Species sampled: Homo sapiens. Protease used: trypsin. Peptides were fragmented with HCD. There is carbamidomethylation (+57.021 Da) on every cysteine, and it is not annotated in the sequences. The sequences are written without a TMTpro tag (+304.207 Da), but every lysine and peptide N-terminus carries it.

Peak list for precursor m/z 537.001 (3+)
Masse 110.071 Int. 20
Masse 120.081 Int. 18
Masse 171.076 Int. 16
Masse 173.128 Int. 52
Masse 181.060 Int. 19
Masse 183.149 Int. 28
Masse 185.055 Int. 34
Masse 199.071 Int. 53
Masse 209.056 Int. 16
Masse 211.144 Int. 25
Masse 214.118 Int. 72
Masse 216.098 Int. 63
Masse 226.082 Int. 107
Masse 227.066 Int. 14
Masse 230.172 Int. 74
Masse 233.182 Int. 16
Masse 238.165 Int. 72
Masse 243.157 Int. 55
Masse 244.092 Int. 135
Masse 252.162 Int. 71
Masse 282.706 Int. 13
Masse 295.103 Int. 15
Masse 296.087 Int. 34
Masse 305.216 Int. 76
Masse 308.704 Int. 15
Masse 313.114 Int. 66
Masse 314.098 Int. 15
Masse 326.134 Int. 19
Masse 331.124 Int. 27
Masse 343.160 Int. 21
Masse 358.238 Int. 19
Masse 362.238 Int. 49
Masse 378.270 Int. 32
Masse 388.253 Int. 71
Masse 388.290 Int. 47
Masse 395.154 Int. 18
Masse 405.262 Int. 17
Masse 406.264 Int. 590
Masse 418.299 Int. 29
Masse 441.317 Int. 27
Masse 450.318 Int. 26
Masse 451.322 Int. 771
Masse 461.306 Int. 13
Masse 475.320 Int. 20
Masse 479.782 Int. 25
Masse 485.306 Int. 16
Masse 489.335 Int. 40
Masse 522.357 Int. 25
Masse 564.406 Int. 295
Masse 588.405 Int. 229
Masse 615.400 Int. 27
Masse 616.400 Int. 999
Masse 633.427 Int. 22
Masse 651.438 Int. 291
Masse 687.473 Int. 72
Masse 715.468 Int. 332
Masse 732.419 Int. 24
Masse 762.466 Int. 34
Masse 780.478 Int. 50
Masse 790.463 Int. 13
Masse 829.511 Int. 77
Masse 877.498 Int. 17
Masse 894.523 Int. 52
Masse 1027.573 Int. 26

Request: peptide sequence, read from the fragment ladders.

Neutral mass 1607.981 Da (precursor m/z 537.001, 3+).

y ladder, read from the C-terminal end, beginning with water plus a proton (19.018):
y1 451.322: +432.304 = K(+304.21)
y2 564.406: +113.084 = L/I
y3 651.438: +87.032 = S
y4 780.478: +129.040 = E
y5 894.523: +114.045 = N
Delta mass, final y ion to intact peptide (MH+): 714.47 = a gap, left open

The b series goes from the N-terminus, and its starting value is a proton (1.007):
b1 406.264: +405.257 = T with the terminal +304.21
b3 616.400: +210.136 = a gap that fits L/I + P (order open)
b4 715.468: +99.068 = V
b5 829.511: +114.043 = N

Result: T[210.136]VNESLK, incomplete where a mass is shown. L = Leu or Ile.

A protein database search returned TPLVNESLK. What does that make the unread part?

Gap 210.136 -> PL (210.137)
The whole peptide comes to 1607.974 Da, against 1607.981 measured.

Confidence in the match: almost certain
Peak assignments: 183.149 PL-CO internal | 211.144 PL internal | 214.118 VN internal | 216.098 NE-CO internal | 226.082 NE-H2O internal | 244.092 NE internal | 282.706 y2 2+ | 305.216 tag ion | 313.114 NES-H2O internal | 331.124 NES internal | 343.160 VNE internal | 378.270 a1 | 406.264 b1 | 451.322 y1 | 475.320 a2 | 485.306 b2-H2O | 564.406 y2 | 588.405 a3 | 616.400 b3 | 633.427 y3-H2O | 651.438 y3 | 687.473 a4 | 715.468 b4 | 762.466 y4-H2O | 780.478 y4 | 829.511 b5 | 877.498 y5-NH3 | 894.523 y5 | 1027.573 b7-H2O